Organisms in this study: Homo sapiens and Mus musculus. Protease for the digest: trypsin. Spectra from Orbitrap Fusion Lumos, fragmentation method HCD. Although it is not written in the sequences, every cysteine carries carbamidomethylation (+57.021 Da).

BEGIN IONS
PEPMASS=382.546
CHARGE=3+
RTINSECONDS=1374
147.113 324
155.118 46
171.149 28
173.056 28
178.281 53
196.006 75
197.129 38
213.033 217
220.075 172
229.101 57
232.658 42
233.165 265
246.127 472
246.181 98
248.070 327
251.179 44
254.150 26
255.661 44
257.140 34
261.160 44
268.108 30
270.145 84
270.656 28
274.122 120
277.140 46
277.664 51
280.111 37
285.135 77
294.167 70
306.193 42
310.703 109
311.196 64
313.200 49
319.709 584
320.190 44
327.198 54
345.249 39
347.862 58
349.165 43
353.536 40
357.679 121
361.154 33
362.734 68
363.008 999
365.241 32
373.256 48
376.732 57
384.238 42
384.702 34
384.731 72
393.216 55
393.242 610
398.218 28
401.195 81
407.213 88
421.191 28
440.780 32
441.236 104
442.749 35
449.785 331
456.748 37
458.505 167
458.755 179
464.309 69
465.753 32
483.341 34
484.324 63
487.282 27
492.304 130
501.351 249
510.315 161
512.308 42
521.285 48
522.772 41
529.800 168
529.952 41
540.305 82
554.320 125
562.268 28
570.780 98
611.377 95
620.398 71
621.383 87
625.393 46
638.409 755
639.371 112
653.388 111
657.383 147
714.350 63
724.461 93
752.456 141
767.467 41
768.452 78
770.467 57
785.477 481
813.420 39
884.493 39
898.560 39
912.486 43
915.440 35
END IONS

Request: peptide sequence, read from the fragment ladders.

The 3+ precursor ion, m/z 382.546, has neutral mass 1144.616 Da.

y ions, from the C-terminus, starting at water plus a proton (19.018):
y1 147.113: +128.095 = K
y2 246.181: +99.068 = V
y3 345.249: +99.068 = V
y4 501.351: +156.102 = R
y5 638.409: +137.058 = H
y6 785.477: +147.068 = F
y7 898.560: +113.083 = L/I
What remains between the final y ion and the whole peptide (MH+)? 247.06 = a gap that could be C(+57.02) + S

b series, N-terminal residue first, counted from a proton (1.007):
b2 248.070: +247.063 = a gap that could be C(+57.02) + S
b3 361.154: +113.084 = L/I

From these steps alone: (247.063 Da)LFHRVVK. Mass does not tell L from I, so L stands for either.

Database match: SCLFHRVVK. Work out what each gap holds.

Gap 247.063 -> SC[+57.0215] (247.063)
Its calculated mass is 1144.618 Da, and the precursor gives 1144.616.

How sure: almost certain
Peak assignments: 147.113 y1, 246.181 y2, 345.249 y3, 501.351 y4, 251.179 y4 2+, 638.409 y5, 319.709 y5 2+, 785.477 y6, 393.242 y6 2+, 898.560 y7, 449.785 y7 2+, 529.800 y8 2+, 353.536 y8 3+, 248.070 b2, 361.154 b3, 401.195 b6 2+, 483.341 y4-H2O, 484.324 y4-NH3, 621.383 y5-NH3, 311.196 y5-NH3 2+, 768.452 y6-NH3, 384.731 y6-NH3 2+, 521.285 y8-NH3 2+, 220.075 a2, 233.165 internal-LF-CO, 246.127 internal-CL-CO, 257.140 internal-FH-CO, 261.160 internal-LF, 274.122 internal-CL, 285.135 internal-FH, 294.167 internal-HR, 398.218 internal-LFH, 421.191 internal-CLF, 441.236 internal-FHR, 492.304 internal-HRVV, 540.305 internal-FHRV, 554.320 internal-LFHR